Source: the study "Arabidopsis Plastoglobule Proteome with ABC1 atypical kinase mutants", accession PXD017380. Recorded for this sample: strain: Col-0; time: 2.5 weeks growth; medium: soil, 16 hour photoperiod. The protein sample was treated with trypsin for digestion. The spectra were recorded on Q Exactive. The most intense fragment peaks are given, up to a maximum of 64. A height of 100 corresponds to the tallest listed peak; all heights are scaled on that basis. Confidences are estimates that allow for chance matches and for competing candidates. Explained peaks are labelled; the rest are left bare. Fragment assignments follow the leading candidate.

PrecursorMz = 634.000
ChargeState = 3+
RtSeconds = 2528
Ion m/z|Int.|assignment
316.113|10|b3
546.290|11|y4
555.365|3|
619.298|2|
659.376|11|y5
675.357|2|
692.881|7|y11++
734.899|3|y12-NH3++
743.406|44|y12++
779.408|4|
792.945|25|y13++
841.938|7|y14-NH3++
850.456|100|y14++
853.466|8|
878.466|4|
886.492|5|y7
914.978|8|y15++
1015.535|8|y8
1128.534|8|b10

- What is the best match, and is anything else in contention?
  AEDVTNRVENLLEELR (confidence 0.99)

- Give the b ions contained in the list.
  b3 and b10.